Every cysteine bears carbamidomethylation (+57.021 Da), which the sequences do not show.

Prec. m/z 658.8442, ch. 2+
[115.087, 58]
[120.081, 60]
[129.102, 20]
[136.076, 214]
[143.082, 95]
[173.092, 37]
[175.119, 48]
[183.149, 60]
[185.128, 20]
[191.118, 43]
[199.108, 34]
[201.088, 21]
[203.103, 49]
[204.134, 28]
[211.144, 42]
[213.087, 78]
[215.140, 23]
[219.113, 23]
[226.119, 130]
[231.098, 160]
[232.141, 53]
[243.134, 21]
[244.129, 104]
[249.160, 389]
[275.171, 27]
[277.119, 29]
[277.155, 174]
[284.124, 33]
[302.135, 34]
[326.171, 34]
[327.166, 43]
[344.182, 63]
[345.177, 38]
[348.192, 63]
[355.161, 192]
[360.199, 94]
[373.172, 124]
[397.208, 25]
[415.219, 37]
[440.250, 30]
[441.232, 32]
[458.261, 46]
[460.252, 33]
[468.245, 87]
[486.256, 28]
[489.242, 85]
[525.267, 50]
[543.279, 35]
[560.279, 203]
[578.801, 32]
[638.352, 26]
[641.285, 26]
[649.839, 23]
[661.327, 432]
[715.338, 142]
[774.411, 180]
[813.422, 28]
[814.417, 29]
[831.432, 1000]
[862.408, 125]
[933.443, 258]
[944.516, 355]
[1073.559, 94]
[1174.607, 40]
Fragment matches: 831.432: y8, 661.327: y6, 944.516: y9, 560.279: y5, 355.161: b4-H2O, 774.411: y7, 231.098: internal-TE, 226.119: b3-H2O, 373.172: b4, 244.129: b3, 143.082: b2, 360.199: y3, 1073.559: y10, 468.245: b5-H2O, 489.242: y4, 213.087: internal-TE-H2O, 344.182: internal-TEL, 115.087: a2, 232.141: y2, 525.267: b6-H2O, 203.103: internal-TE-CO, 175.119: y1, 458.261: a5, 1174.607: y11, 345.177: a4, 173.092: internal-AT, 415.219: internal-ATEL, 543.279: b6, 302.135: internal-ATE, 326.171: internal-TEL-H2O, 284.124: internal-ATE-H2O, 578.801: y11-H2O²⁺, 486.256: b5, 813.422: y8-H2O, 638.352: b7-H2O, 649.839: precursor-H2O²⁺, 215.140: internal-LT, 243.134: internal-EL, 201.088: internal-AE
Rank 1: AATELGLTAEQGR
Chance of being right: 0.99
PTMs: none | Chemical formula: C54H93N17O21 | Explained intensity: 68% | Bond coverage: 11 of 12 | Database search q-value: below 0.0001 | Neutral mass: 1315.674 Da

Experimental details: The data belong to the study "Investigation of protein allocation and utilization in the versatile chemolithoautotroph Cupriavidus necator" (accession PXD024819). The sample derives from Cupriavidus necator H16. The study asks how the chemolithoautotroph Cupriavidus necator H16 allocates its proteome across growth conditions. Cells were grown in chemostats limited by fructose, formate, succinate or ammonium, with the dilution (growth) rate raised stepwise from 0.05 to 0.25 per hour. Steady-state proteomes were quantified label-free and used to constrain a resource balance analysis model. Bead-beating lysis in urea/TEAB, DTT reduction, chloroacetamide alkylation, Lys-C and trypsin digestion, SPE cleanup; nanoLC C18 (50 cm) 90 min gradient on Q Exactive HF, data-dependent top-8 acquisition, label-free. Sample conditions: strain: H16 (DSM 428); genome: GCA_000009285.2; material: whole cells; setting: chemostat steady state; medium: minimal medium, ammonium limitation (fructose carbon source); dilution rate: 0.25 per hour. Digestion: trypsin. Instrument = Q Exactive HF; fragmentation = HCD.